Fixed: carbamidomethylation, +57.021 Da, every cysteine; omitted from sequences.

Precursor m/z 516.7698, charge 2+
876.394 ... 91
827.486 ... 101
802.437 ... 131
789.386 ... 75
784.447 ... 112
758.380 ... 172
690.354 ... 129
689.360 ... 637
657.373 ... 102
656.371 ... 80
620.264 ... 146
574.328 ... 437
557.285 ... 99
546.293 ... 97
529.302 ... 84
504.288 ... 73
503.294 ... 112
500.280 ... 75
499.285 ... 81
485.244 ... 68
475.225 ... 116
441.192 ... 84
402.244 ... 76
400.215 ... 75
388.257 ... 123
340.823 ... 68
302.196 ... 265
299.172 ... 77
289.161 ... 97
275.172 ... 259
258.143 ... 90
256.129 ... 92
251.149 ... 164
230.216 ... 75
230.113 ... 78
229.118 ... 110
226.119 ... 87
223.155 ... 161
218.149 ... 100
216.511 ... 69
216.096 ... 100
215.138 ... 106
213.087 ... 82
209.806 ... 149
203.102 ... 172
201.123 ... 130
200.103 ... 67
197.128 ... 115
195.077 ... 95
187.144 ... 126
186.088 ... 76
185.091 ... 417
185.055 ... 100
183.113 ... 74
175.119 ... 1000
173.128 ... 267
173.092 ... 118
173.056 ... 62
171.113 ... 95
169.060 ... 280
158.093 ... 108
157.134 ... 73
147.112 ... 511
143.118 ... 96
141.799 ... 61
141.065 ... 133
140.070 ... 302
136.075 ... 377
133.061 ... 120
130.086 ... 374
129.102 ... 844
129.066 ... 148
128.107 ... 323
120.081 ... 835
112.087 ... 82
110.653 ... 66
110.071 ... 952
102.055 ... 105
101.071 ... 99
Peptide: ETIDATLNR
Confidence: confident
Formula: C42H73N13O17
Calculated mass: 1031.5247 Da
Mass error: +0.3 ppm
Bond coverage: 7 of 8
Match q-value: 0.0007
Protein: Photosynthesis system II assembly factor Ycf48/Hcf136-like domain-containing protein (PTTT1_LOCUS40653, A0A8J9SFF9)
Residues: 221-229
Protein's organism: Phaeodactylum tricornutum
Neutral mass: 1031.525 Da
Order not fixed by the main ion series: E1-T2
Explained peaks: a1 (102.06), R-NH3 immonium (112.09), y1-NH3 (158.09), y1 (175.12), a2 (203.10), b2-H2O (213.09), y2 (289.16), int ATLN (400.22), y3 (402.24), b4-H2O (441.19), y4 (503.29), y5 (574.33), y6 (689.36), y7 (802.44)

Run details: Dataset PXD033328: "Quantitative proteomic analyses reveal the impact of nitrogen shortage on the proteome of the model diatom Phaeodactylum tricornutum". The sample originates from Phaeodactylum tricornutum. Proteins were subjected to digestion with trypsin. Setup: Q Exactive HF, HCD.